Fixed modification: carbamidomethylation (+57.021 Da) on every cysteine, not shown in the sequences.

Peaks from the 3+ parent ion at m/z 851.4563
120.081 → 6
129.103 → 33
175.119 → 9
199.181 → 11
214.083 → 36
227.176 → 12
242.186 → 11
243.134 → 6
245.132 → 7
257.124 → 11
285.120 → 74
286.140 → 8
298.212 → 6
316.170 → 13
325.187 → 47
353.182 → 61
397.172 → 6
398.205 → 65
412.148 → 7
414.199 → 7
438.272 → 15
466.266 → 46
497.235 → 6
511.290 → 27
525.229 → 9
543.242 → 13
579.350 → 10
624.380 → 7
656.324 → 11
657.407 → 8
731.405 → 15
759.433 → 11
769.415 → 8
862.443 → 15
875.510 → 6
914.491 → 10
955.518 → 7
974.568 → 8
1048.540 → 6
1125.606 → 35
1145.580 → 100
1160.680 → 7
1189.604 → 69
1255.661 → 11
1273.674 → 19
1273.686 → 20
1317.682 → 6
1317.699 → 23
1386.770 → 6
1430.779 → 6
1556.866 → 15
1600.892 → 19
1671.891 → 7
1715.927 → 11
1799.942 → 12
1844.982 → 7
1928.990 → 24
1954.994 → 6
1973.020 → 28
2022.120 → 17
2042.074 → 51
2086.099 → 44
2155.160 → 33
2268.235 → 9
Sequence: [Formyl]-QGALLLEQDGIIKPWMGGEISLR [90%]
Modifications: formylation on the N-terminus | Calculated monoisotopic mass: 2551.3468 Da | Precursor mass error: +0.1 ppm | Explained intensity: 48% | Bond coverage: 14 of 22 | Protein: Bifunctional ligase/repressor BirA (birA, P06709) | Protein positions: 295-317 | Taxon: Escherichia coli | Stretches of unproven order: Q1-G2, G10-I11, P14-W15, G17-L22
Ion assignments: 175.119 [y1], 731.405 [y7], 862.443 [y8], 1145.580 [y10], 1273.674 [y11], 1386.770 [y12], 1556.866 [y14], 1671.891 [y15], 1799.942 [y16], 1928.990 [y17], 2042.074 [y18], 2155.160 [y19], 2268.235 [y20], 214.083 [b2], 285.120 [b3], 398.205 [b4], 511.290 [b5], 1255.661 [y11-H2O], 257.124 [a3], 199.181 [int(LL-CO)], 227.176 [int(LL)], 242.186 [int(IK)], 243.134 [int(LE)], 286.140 [int(DGI)], 298.212 [int(ALL)], 414.199 [int(QDGI)]

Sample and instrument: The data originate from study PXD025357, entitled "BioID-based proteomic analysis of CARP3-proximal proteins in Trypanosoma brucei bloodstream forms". The analysed material came from Trypanosoma brucei. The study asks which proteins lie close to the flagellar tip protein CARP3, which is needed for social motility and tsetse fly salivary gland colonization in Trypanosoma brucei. Sample conditions: material: cells; time: bloodstream form. Digested with trypsin. Instrument = Q Exactive. Fragment m/z values are singly charged equivalents where a charge could be assigned, and as recorded otherwise.